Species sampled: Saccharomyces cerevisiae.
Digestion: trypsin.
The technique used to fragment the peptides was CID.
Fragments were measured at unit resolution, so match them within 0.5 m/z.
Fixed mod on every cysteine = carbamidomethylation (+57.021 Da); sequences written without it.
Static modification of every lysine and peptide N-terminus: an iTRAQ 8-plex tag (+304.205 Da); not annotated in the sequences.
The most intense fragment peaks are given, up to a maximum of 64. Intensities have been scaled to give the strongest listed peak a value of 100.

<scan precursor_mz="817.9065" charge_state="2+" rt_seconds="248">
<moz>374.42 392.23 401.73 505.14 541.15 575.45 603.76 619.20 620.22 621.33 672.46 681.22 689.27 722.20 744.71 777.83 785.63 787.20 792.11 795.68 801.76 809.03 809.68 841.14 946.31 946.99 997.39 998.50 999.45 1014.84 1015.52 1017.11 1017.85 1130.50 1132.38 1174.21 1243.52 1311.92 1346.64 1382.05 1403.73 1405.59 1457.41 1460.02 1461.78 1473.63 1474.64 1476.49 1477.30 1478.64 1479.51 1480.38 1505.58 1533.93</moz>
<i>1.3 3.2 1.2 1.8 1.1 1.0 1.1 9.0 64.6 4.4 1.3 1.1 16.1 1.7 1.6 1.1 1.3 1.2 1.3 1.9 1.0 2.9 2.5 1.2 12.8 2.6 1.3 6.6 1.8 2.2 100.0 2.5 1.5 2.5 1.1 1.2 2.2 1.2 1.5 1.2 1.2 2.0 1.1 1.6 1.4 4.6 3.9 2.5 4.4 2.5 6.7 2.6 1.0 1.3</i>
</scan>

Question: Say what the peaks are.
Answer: 689.27 y6, 1015.52 y9 +PND, 1130.50 y10 +D, 1243.52 y11 +L, 392.23 b1 +S, 620.22 b3 +LD, 946.31 b6 +PND, 998.50 y9-NH3, 809.03 prec-H2O^2, 621.33 b3 isotope, 999.45 y9-NH3 isotope

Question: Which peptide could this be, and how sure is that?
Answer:
1. SLDPNDNNTANR [99%]

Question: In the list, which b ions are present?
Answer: b1, b3 and b6.

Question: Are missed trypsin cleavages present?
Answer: No missed cleavages.

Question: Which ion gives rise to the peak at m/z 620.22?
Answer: Ion b3 is the peak at m/z 620.22: the first 3 residues (SLD), charge 1+.